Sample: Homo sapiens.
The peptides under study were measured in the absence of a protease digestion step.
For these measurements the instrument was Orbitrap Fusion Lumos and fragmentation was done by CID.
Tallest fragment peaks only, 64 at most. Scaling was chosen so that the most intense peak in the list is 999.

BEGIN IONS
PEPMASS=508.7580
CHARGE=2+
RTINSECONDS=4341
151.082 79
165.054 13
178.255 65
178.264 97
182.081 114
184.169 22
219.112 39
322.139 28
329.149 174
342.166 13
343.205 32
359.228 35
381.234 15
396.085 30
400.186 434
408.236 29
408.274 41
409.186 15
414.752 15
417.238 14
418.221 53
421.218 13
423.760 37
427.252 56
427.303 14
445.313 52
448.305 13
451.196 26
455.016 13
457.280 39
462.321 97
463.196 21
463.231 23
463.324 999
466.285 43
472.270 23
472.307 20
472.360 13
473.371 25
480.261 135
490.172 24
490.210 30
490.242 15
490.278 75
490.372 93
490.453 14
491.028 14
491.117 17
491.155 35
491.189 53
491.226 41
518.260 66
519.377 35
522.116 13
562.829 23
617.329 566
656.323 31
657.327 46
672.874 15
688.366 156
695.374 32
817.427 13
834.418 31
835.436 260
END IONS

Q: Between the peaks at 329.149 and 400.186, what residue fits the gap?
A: The gap comes to 71.037. The residue that fits is alanine (A), residue mass 71.037.

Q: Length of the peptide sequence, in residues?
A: 9 residues in total.

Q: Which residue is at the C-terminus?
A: Y (tyrosine).

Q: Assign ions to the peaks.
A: 182.08 = y1 +Y, 329.15 = y2 +F, 400.19 = y3 +A, 695.37 = y6 +PVV, 322.14 = b3 +YAS, 518.26 = b5 +PV, 617.33 = b6 +V, 688.37 = b7 +A, 835.44 = b8 +F, 817.43 = b8-H2O

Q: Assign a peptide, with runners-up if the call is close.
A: YASPVVAFY
Assignment confidence: 95%
Runners-up: none

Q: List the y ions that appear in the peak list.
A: y1, y2, y3 and y6.

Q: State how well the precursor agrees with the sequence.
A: Using the theoretical m/z of 508.7580, one obtains an error of 0.0 ppm.

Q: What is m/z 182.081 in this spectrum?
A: Identity of m/z 182.081: y1 - the last residue (Y), charge 1+.

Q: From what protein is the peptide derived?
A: Serine/threonine-protein kinase/endoribonuclease IRE1 (ERN1, O75460), residues 222 to 230.